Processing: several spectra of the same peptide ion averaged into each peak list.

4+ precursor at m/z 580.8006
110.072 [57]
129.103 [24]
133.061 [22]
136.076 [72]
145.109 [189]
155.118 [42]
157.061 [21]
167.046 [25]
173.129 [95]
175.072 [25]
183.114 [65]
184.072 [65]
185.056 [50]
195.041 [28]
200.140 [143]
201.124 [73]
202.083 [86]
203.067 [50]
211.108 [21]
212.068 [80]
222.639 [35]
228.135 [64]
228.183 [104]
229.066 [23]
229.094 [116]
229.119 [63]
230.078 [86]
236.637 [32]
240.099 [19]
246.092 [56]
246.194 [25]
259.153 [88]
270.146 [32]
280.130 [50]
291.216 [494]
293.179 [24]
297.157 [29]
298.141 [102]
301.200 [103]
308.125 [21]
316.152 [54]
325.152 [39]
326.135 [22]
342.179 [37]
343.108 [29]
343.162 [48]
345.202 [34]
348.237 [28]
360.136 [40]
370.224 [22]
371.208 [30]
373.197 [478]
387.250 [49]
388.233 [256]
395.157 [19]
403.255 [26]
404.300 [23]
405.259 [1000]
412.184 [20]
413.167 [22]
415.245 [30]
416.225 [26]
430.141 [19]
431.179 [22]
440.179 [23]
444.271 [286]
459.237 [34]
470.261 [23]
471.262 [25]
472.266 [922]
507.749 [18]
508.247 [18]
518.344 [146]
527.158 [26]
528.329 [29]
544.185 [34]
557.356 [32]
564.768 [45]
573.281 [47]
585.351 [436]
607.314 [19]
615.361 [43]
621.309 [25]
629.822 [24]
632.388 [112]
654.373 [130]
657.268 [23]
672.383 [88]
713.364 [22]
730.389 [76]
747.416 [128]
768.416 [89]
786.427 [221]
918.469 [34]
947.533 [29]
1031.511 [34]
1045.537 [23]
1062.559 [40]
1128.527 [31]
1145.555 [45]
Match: (itraq4)-NNVISNMNNIDSIDNINK(itraq4)
Reliability: 0.99
Modifications: an iTRAQ 4-plex tag on the N-terminus and an iTRAQ 4-plex tag on K18 | Monoisotopic mass: 2319.1732 Da | Matched intensity: 80% | Cleavages seen: 15 of 17 | Stretches of unproven order: M7-N8, S12-I13
Marked peaks: y1 at 291.216, y2 at 405.259, y3 at 518.344, y4 at 632.388, y5 at 747.416, y7 at 947.533, y8 at 1062.559, b1 at 259.153, b2 at 373.197, b3 at 472.266, b4 at 585.351, b5 at 672.383, b6 at 786.427, b8 at 1031.511, b9 at 1145.555, y2-H2O at 387.250, y2-NH3 at 388.233, y4-NH3 at 615.361, y5-NH3 at 730.389, y8-NH3 at 1045.537, b5-H2O at 654.373, b6-H2O at 768.416, b9-NH3 at 1128.527, a2 at 345.202, a3 at 444.271, a4 at 557.356, int IS-CO at 173.129, int DS-CO at 175.072, int IS-H2O at 183.114, int SN-H2O at 184.072, int DS-H2O at 185.056, int NI-CO at 200.140, int IS at 201.124, int SN at 202.083, int DS at 203.067, int NI at 228.135, int NN at 229.094, int ID at 229.119, int DN at 230.078, int NM at 246.092, int IDS-H2O at 298.141, int IDS at 316.152, int NNI at 342.179, int NID at 343.162, int NMN at 360.136, int DSID at 431.179, whole tag at 145.109

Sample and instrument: Sampled organism(s): Plasmodium falciparum. Fragmentation mode: HCD.